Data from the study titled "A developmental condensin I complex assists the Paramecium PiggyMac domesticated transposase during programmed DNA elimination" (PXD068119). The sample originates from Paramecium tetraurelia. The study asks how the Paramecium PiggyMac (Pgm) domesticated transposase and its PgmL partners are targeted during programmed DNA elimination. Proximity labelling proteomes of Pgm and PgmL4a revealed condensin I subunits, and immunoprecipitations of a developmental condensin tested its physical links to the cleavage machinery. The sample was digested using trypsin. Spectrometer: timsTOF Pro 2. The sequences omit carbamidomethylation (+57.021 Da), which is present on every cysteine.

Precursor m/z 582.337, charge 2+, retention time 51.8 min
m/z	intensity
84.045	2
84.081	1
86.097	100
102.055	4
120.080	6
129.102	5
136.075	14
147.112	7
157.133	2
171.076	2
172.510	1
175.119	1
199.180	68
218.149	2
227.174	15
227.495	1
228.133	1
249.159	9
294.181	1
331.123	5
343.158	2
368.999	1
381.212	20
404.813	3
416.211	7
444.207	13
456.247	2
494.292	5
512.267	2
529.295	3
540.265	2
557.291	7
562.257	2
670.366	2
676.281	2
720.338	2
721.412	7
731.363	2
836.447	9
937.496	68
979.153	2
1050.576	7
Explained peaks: 147.112 [y1], 218.149 [y2], 381.212 [y3], 494.292 [y4], 721.412 [y6], 836.447 [y7], 937.496 [y8], 1050.576 [y9], 227.174 [b2], 557.291 [b5], 670.366 [b6], 129.102 [y1-H2O], 540.265 [b5-NH3], 199.180 [a2], 529.295 [a5], 228.133 [internal-NL], 331.123 [internal-TDN], 343.158 [internal-DNL], 444.207 [internal-ITDN], 84.081 [imm. K-NH3], 86.097 [imm. L/I], 136.075 [imm. Y]
Best match: IITDNLIYAK
ID confidence: almost certain, 99%
Mods: none
Chemical formula: C54H90N12O16
Share of listed intensity explained: 87%
Bonds covered: 9 of 9
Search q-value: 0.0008
Order taken from the database: none